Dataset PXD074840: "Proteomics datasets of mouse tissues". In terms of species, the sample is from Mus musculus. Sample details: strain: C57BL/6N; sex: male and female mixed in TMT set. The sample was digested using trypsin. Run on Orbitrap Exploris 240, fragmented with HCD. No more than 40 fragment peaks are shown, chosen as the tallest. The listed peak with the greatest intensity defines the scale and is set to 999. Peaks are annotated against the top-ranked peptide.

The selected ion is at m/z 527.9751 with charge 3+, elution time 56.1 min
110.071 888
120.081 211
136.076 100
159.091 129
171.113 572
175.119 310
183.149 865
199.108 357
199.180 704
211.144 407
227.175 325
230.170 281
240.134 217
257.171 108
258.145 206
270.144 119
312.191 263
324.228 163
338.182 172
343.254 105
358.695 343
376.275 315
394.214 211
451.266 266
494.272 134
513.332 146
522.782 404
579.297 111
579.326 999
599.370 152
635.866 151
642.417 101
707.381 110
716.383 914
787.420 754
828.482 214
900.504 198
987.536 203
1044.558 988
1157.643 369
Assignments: 175.119 [y1 +R], 987.536 [b6], 494.272 [b6 2+], 1044.558 [b7 +G], 522.782 [b7 2+], 1157.643 [b8 +I], 579.326 [b8 2+], 635.866 [b9 2+ +I], 110.071 [immonium H], 230.170 [tag ion]
Candidates: {"(+229.16)-EIERMVGIIHR": "85%"}
Mods: a TMT 6/10/11-plex tag on the N-terminus; Chemical formula: C66[13C]4H121N20[15N]O18S; Monoisotopic mass: 1580.9024 Da; Precursor error: +0.7 ppm; Bond coverage: 5 of 10; Source protein: Pre-B-cell leukemia transcription factor 3 (Pbx3, O35317); Protein's organism: Mus musculus; Observed mass: 1580.903 Da; Stretches of unproven order: E1-V6